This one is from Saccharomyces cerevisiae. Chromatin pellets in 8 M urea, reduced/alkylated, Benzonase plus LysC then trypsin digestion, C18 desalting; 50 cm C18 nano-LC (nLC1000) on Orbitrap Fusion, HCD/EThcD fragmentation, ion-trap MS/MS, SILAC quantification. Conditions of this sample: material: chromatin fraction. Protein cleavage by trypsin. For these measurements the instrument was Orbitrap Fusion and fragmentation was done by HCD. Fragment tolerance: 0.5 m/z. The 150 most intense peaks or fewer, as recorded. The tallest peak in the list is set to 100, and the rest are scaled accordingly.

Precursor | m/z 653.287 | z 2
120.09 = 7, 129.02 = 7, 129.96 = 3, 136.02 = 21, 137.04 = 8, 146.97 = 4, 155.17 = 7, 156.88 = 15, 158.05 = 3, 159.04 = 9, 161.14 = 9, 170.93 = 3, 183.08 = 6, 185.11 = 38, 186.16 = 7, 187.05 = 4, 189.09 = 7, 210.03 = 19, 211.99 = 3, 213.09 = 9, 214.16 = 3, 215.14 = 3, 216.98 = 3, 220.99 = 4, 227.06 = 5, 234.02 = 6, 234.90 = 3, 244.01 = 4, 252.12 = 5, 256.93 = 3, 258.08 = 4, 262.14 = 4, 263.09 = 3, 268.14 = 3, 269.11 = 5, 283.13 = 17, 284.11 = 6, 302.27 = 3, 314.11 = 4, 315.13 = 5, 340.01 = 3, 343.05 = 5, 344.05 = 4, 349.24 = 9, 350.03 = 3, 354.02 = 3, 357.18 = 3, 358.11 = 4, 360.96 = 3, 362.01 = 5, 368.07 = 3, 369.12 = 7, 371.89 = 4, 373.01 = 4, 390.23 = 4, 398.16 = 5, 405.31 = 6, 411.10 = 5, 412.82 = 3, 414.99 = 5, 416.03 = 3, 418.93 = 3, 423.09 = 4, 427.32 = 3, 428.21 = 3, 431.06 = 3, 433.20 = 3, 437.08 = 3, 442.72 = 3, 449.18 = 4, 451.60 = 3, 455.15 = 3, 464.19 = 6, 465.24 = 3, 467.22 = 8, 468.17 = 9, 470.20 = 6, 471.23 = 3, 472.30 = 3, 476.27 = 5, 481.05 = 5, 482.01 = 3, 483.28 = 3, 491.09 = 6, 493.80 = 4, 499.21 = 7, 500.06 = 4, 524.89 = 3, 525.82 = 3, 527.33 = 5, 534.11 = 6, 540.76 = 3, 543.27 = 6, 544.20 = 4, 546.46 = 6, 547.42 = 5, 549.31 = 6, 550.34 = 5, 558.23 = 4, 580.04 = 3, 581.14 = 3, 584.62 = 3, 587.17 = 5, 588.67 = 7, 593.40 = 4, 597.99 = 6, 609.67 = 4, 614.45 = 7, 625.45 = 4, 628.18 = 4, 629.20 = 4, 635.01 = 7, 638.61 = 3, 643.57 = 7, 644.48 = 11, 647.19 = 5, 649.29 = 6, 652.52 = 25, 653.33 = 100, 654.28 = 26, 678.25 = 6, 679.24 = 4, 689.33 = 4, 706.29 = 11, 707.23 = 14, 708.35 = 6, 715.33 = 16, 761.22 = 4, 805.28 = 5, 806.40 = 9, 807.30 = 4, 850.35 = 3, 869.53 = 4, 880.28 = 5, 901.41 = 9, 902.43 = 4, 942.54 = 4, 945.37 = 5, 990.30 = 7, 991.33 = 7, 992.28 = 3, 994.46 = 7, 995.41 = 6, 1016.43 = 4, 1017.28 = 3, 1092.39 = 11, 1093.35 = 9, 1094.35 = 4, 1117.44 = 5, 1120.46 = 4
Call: TSTDWSTENEK[Label:13C(6)15N(2)]
Probability correct: 99%
Alternatives: -
PTMs: a heavy SILAC label on K11
Cleavages seen: 8 of 10
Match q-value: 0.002
Measured neutral mass: 1304.559 Da
Peak identities:
y6+	715.33
precursor-H2O++	644.48
a2+	161.14
y7+	901.41
imm. W	159.04
y1+	155.17
b2+	189.09
b6+	678.25
y4+	527.33
y9+	1117.44
y3+	398.16
y7+ isotope	902.43
y8+	1016.43
y5+	628.18
a3+	262.14
y8+ isotope	1017.28